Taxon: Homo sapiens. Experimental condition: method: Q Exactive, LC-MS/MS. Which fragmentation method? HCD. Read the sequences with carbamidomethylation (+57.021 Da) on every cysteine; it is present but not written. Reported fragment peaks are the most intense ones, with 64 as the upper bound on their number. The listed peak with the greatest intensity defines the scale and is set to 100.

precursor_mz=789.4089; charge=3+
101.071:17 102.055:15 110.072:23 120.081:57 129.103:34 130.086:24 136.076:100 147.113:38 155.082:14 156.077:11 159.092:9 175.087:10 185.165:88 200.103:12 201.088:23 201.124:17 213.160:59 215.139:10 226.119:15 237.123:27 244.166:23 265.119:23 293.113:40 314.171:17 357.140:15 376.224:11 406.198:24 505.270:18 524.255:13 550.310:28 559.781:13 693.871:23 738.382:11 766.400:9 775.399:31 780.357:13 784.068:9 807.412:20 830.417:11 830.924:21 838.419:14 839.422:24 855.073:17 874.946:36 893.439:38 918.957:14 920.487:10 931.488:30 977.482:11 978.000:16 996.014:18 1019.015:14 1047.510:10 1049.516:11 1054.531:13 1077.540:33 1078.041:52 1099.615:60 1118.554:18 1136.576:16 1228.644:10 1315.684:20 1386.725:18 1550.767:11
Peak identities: 101.071 imm(Q), 102.055 imm(E), 129.103 y1-H2O, 130.086 y1-NH3, 136.076 imm(Y), 147.113 y1, 185.165 a2, 200.103 int AQ, 213.160 b2, 265.119 int YE-CO, 293.113 int YE, 314.171 int ELA, 376.224 b3, 406.198 int LYE, 505.270 b4, 550.310 y9++, 693.871 y12++, 766.400 y13-H2O++, 775.399 y13++, 830.417 y14-H2O++, 830.924 y14-H2O++ iso1, 839.422 y14++, 874.946 y15++, 931.488 y16++, 996.014 y17++, 1077.540 y18++, 1078.041 y18++ iso1, 1099.615 y9, 1315.684 y11, 1386.725 y12
Best candidate: VLYELAQYASEPSEQELLRK
Confidence in the match: probable, 90%
Modified residues: none
Elemental formula: C106H168N26O35
From protein: NADPH--cytochrome P450 reductase (POR, P16435)
Position in protein: 385-404
Taxon: Homo sapiens
Observed mass: 2365.205 Da